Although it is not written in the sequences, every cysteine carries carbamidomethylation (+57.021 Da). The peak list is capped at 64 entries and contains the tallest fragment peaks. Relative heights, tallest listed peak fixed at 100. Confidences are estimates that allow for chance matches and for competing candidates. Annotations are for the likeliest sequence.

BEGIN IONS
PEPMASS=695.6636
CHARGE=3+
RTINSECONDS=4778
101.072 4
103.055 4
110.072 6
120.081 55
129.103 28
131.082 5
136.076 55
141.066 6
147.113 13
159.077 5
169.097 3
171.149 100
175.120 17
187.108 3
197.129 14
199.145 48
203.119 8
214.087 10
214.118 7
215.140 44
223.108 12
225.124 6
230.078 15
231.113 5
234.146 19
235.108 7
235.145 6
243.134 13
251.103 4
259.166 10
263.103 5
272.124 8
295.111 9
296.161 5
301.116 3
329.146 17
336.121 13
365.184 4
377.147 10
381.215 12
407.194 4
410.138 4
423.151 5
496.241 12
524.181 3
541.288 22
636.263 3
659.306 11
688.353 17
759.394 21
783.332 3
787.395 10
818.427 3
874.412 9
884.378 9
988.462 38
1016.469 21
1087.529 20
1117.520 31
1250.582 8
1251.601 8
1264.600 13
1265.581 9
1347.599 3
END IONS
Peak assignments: 147.11 (y1 +K); 234.15 (y2 +S); 381.22 (y3 +F); 496.24 (y4 +D); 659.31 (y5 +Y); 787.40 (y6 +K); 1016.47 (y9 +GGD); 1117.52 (y10 +T); 1264.60 (y11 +F); 199.15 (b2 +VV); 129.10 (y1-H2O); 171.15 (a2); 131.08 (int. TG-CO); 141.07 (int. TG-H2O); 159.08 (int. TG); 214.12 (int. VN); 230.08 (int. ND); 235.11 (int. FS); 263.10 (int. DF); 295.11 (int. FM[Oxidation]); 329.15 (int. VND); 377.15 (int. NDF); 407.19 (int. DKY); 410.14 (int. DFM[Oxidation]); 524.18 (int. NDFM[Oxidation]); 120.08 (Imm-F); 136.08 (Imm-Y)
Putative peptide: VVVNDFM[Oxidation]FTGGDKYDFSK
Posterior probability: 0.99
Lower-ranked matches: none
Modifications: oxidation on M7; Chemical formula: C95H137N21O30S; Monoisotopic mass: 2083.9561 Da; Residues the ladder does not order: V3-M7, G10-D12

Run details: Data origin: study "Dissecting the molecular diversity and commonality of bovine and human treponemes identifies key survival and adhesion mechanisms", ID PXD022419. Experimental condition: organism: Treponema sp. T19; material: cell pellet. Protease used: trypsin. The peptides were measured on Q Exactive.